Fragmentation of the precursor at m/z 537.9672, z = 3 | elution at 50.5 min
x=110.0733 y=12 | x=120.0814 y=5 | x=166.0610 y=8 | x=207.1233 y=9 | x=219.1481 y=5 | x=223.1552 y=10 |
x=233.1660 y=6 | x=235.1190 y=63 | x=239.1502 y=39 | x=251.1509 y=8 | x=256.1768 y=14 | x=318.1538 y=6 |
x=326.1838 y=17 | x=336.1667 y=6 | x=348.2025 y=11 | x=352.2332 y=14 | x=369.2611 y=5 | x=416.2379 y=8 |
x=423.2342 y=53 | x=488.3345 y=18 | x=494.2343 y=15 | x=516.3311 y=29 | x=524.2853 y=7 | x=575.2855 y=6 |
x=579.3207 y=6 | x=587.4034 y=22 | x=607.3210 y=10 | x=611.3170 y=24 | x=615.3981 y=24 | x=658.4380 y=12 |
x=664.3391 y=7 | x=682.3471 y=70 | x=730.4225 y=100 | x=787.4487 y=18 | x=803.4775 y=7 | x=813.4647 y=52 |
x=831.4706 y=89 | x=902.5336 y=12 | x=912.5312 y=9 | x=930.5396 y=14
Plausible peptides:
1. VRIFVDTVASTPHIG, probability 99%
Calculated mass: 1610.8780 Da
Precursor mass error: +1.1 ppm
Matched intensity: 88%
Bonds covered: 11 of 14
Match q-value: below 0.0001
Residues the ladder does not order: V1-R2, H13-G15
Ion assignments:
m/z 326.18: y3+
m/z 423.23: y4+
m/z 524.29: y5+
m/z 611.32: y6+
m/z 682.35: y7+
m/z 256.18: b2+
m/z 369.26: b3+
m/z 516.33: b4+
m/z 615.40: b5+
m/z 730.42: b6+
m/z 831.47: b7+
m/z 416.24: b7++
m/z 930.54: b8+
m/z 664.34: y7-H2O+
m/z 239.15: b2-NH3+
m/z 352.23: b3-NH3+
m/z 813.46: b7-H2O+
m/z 912.53: b8-H2O+
m/z 488.33: a4+
m/z 587.40: a5+
m/z 803.48: a7+
m/z 207.12: int PH-CO
m/z 223.16: int HI-CO
m/z 235.12: int PH
m/z 251.15: int HI
m/z 318.15: int TPH-H2O
m/z 336.17: int TPH
m/z 348.20: int PHI
m/z 110.07: immonium H
m/z 120.08: immonium F

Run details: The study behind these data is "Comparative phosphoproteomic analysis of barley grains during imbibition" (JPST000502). Experimental condition: organism: Hordeum vulgare; strain: Golden Promise; material: embryo; extract: phosphopeptide enrichment (HAMMOC, titania). Proteolysis was carried out with trypsin. Acquisition instrument: TripleTOF 5600.